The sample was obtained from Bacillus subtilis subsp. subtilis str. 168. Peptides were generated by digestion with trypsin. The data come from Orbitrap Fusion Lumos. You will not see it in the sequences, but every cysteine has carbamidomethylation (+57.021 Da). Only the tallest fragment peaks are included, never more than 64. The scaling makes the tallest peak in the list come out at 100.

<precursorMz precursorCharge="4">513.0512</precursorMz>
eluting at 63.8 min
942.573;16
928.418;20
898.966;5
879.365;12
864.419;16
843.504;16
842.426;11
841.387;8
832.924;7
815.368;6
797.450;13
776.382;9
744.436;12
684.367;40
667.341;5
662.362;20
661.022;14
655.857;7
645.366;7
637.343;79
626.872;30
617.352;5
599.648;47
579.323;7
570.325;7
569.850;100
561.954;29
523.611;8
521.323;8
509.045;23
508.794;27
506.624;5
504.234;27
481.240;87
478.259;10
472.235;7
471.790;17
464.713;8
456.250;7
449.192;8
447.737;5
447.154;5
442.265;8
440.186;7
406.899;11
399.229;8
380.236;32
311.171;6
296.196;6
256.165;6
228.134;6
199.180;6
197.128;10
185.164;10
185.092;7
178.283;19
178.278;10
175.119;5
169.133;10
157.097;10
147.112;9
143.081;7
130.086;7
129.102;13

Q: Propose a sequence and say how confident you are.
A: KALEQNLNPVVVVNKIDR
Confidence: confident

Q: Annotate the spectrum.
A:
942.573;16 y8
928.418;20 ?
898.966;5 ?
879.365;12 ?
864.419;16 ?
843.504;16 y7
842.426;11 ?
841.387;8 ?
832.924;7 ?
815.368;6 ?
797.450;13 b7
776.382;9 ?
744.436;12 y6
684.367;40 b6
667.341;5 b6-NH3
662.362;20 ?
661.022;14 ?
655.857;7 ?
645.366;7 y5
637.343;79 ?
626.872;30 y11^2
617.352;5 y16^3
599.648;47 ?
579.323;7 ?
570.325;7 b5
569.850;100 y10^2
561.954;29 ?
523.611;8 ?
521.323;8 y9^2
509.045;23 parent-NH3^4 isotope
508.794;27 parent-NH3^4
506.624;5 ?
504.234;27 ?
481.240;87 ?
478.259;10 ?
472.235;7 ?
471.790;17 y8^2
464.713;8 ?
456.250;7 b8^2
449.192;8 ?
447.737;5 b8-NH3^2
447.154;5 ?
442.265;8 b4
440.186;7 ?
406.899;11 ?
399.229;8 b7^2
380.236;32 y10^3
311.171;6 internal-NPV
296.196;6 b3-NH3
256.165;6 ?
228.134;6 ?
199.180;6 ?
197.128;10 ?
185.164;10 ?
185.092;7 ?
178.283;19 ?
178.278;10 ?
175.119;5 y1
169.133;10 ?
157.097;10 ?
147.112;9 ?
143.081;7 ?
130.086;7 ?
129.102;13 ?

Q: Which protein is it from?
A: Large ribosomal subunit assembly factor BipA (bipA, O07631), residues 117 to 134.

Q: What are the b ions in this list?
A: b4, b5, b6, b7 and b8.